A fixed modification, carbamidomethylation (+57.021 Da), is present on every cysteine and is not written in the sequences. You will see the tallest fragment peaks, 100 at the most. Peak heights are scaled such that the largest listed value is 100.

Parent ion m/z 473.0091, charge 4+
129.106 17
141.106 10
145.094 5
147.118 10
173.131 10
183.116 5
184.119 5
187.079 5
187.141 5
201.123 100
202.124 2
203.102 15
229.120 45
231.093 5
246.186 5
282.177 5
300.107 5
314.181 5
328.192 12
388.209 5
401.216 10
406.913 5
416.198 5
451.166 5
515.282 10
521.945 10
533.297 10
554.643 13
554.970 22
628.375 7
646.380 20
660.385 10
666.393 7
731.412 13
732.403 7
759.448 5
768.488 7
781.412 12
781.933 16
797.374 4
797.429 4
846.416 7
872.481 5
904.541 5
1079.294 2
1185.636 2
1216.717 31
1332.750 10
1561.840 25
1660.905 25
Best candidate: DLVTEDPSKHLHASIVK
Match confidence: strong
PTMs: none | Molecular formula: C83H137N23O27 | Monoisotopic mass: 1888.0054 Da | Error: +1.0 ppm | Bonds covered: 5 of 16 | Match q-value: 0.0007 | Stretches of unproven order: D1-L2, T4-D6, P7-K9, H10-I15, V16-K17
Ions assigned: 246.186 y2 | 904.541 y8 | 1216.717 y11 | 1561.840 y14 | 781.412 y14 2+ | 1660.905 y15 | 229.120 b2 | 328.192 b3 | 201.123 a2 | 388.209 HLH internal

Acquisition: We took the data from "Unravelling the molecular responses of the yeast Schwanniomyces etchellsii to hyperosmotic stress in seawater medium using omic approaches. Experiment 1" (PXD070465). Sample details: organism: Schwanniomyces etchellsii; strain: CECT 11406; material: yeast cells. Digestion was done with trypsin. The experiment used TripleTOF 6600+ as its mass spectrometer.